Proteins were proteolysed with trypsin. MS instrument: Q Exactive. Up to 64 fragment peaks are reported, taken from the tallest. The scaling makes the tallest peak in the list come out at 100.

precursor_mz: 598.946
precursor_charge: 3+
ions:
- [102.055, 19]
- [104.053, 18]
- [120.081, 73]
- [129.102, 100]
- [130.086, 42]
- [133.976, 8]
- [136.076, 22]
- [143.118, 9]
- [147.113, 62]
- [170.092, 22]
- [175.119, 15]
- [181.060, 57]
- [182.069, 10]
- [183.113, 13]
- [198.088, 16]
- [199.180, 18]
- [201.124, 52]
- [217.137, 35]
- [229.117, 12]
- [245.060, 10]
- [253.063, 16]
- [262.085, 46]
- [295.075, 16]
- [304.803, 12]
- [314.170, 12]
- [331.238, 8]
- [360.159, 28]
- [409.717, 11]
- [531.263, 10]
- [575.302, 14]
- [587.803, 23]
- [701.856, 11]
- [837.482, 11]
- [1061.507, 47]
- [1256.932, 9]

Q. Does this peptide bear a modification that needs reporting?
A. Yes. Mods: oxidation on M2.

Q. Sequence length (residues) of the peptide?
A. Length: 16 residues.

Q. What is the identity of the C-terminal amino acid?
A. Lysine (K).

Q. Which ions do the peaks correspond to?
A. immonium E = 102.06, immonium M = 104.05, y1-H2O = 129.10, y1-NH3 = 130.09, y1 = 147.11, b2-CH4SO = 198.09, b2-NH3 = 245.06, b2 = 262.09, y3 = 331.24, MID internal = 360.16, y7++ = 409.72, y10++ = 531.26, y5 = 575.30, y11++ = 587.80, y13++ = 701.86, y10 = 1061.51

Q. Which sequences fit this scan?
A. NM[+15.9949]MIDIGADDKEDAIK
Reliability: very strong

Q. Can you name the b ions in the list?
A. b2.